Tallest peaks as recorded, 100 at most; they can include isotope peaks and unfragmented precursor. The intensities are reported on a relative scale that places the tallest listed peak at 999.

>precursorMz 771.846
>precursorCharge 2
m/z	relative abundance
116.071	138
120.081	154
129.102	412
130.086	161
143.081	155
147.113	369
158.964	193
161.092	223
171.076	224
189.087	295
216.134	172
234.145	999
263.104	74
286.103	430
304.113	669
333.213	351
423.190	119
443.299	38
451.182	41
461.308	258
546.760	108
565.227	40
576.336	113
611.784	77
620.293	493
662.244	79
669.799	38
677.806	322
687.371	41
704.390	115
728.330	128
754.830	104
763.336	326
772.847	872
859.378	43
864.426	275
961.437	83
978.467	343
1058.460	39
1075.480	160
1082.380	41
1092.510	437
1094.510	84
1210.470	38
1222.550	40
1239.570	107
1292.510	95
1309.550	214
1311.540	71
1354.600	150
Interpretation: STDFNNC[Carbamidomethyl]QDKVSK (prob. 0.99)
Mods: carbamidomethylation on C7 | Formula: C62H99N19O25S | Calculated monoisotopic mass: 1541.6780 Da | Matched intensity: 84% | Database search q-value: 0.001
Fragment assignments: y1 at 147.113 | y2 at 234.145 | y3 at 333.213 | y4 at 461.308 | y5 at 576.336 | y6 at 704.390 | y7 at 864.426 | y8 at 978.467 | y9 at 1092.510 | y9²⁺ at 546.760 | y10 at 1239.570 | y10²⁺ at 620.293 | y11 at 1354.600 | y11²⁺ at 677.806 | y12²⁺ at 728.330 | b2 at 189.087 | b3 at 304.113 | b4 at 451.182 | b5 at 565.227 | b9 at 1082.380 | b10 at 1210.470 | b11 at 1309.550 | y1-H2O at 129.102 | y1-NH3 at 130.086 | y2-H2O at 216.134 | y4-H2O at 443.299 | y6-NH3 at 687.371 | y8-NH3 at 961.437 | y9-NH3 at 1075.480 | y10-NH3 at 1222.550 | y10-NH3²⁺ at 611.784 | b2-H2O at 171.076 | b3-H2O at 286.103 | b6-NH3 at 662.244 | b11-NH3 at 1292.510 | a2 at 161.092 | a4 at 423.190 | precursor-NH3²⁺ at 763.336 | internal-DF at 263.104 | immonium F at 120.081

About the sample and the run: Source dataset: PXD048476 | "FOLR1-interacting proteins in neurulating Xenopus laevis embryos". Derived from Xenopus laevis. The study asks how folate receptor 1 (FOLR1) acts during neural tube formation beyond its role in folate transport. FOLR1 was immunoprecipitated from lysates of neurulating Xenopus laevis embryos, and the co-precipitated proteins were identified by LC-MS/MS. Control immunoprecipitations used anti-GFP antibody or normal rabbit IgG. Digestion of the proteins employed trypsin. Source instrument: Q Exactive.